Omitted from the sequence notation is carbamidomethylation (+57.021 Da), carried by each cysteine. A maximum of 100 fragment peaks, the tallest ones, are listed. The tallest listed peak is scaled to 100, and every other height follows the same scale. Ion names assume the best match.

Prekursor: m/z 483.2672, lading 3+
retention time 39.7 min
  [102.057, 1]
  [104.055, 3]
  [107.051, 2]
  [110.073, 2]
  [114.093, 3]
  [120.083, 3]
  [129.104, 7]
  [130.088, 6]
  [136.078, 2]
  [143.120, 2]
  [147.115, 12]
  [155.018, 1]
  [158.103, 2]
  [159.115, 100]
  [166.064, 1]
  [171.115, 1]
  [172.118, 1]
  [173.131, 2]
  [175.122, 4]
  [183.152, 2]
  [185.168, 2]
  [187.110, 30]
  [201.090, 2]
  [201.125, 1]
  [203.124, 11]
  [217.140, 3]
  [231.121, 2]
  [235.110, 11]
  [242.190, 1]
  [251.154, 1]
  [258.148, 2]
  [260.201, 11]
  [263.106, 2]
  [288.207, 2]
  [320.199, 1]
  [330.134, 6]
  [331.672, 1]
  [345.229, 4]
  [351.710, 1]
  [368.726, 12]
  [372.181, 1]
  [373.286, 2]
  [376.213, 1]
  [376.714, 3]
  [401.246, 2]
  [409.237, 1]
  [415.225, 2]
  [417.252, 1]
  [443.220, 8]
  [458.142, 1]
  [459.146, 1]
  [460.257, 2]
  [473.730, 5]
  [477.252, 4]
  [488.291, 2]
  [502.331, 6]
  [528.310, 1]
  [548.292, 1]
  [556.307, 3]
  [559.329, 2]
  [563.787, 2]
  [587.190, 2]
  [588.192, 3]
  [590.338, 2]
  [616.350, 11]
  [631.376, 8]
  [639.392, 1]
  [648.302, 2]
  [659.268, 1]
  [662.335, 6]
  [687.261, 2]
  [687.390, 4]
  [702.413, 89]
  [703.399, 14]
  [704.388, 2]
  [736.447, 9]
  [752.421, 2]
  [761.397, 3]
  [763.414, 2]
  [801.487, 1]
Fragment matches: 102.057 -> Imm-E; 110.073 -> Imm-H; 175.122 -> y1; 288.207 -> y2; 331.672 -> b6^2; 345.229 -> y3; 460.257 -> y4; 477.252 -> b4; 548.292 -> b5; 559.329 -> y5; 616.350 -> y6; 662.335 -> b6; 687.390 -> y7; 761.397 -> b7
Possible identities:
  PHEIANVAGVDGIR (prob. 0.90)
Modifications: none; Monoisotopic mass: 1446.7579 Da; Explained intensity: 10%; Backbone bonds with an ion: 10 of 13; Precursor neutral mass: 1446.780 Da

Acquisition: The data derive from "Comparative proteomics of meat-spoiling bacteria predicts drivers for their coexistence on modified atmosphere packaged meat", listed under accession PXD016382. Conditions of this sample: material: bacterial cells; medium: meat simulation medium; time: exponential growth phase. Proteolysis was carried out with trypsin. The spectra come from Q Exactive HF-X, and fragmentation was by HCD.